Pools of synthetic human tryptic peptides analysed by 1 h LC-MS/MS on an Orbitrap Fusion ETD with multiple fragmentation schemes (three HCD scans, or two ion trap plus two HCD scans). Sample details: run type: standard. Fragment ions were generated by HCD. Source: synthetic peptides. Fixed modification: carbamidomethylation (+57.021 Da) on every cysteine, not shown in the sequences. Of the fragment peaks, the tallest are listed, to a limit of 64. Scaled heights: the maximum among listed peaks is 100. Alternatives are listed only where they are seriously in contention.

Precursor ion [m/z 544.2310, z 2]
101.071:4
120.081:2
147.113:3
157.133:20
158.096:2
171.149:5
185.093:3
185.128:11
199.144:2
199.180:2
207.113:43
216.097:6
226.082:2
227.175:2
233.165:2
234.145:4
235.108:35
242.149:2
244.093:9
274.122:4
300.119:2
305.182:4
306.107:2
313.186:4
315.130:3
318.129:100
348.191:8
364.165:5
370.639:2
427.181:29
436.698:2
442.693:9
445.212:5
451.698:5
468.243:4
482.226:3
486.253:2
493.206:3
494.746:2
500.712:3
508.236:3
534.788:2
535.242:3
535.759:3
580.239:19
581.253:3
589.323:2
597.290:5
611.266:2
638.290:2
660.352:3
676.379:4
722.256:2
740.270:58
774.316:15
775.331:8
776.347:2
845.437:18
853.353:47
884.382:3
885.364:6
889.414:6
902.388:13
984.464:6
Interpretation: SFICSECGK
Estimated probability: 0.99
Bond coverage: 7 of 8
Order not fixed by the main ion series: C7-G8
Assignments: y1+ = 147.113 | y3+ = 364.165 | y4+ = 493.206 | y5+ = 580.239 | y6+ = 740.270 | y6++ = 370.639 | y7+ = 853.353 | y7++ = 427.181 | y8++ = 500.712 | b2+ = 235.108 | b3+ = 348.191 | y6-H2O+ = 722.256 | a2+ = 207.113 | internal-IC = 274.122 | immonium F = 120.081